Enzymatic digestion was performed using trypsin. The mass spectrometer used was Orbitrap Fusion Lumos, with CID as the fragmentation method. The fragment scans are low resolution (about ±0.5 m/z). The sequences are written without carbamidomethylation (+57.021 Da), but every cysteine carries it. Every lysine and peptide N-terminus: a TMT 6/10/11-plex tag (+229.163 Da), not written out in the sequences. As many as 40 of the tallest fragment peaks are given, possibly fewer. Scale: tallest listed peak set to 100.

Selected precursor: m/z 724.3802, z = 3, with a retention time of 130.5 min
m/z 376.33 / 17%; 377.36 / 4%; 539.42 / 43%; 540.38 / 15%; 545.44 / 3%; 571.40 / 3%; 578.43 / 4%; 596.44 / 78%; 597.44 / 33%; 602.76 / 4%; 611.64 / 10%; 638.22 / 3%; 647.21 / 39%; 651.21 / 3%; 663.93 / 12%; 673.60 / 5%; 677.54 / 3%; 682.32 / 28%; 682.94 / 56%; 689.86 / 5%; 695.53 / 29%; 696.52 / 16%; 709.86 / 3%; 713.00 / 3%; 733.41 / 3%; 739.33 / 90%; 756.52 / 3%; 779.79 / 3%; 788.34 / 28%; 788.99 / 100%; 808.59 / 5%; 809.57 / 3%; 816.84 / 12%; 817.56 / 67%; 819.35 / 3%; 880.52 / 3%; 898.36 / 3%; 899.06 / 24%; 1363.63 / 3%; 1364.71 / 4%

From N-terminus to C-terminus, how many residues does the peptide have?
Residue count: 16.

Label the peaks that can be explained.
376.33 y1; 539.42 y2; 596.44 y3; 695.53 y4; 808.59 y5; 756.52 y12^2; 545.44 b3; 611.64 b9^2; 647.21 b10^2; 1363.63 b11; 682.32 b11^2; 739.33 b12^2; 788.34 b13^2; 816.84 b14^2; 578.43 y3-H2O; 673.60 b11-H2O^2; 377.36 y1 iso1; 540.38 y2 iso1; 696.52 y4 iso1; 809.57 y5 iso1

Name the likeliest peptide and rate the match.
{"LMADGTCQDAAIVGYK": "99%"}

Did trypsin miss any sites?
Zero.

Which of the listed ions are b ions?
b3, b9, b10, b11, b12, b13 and b14.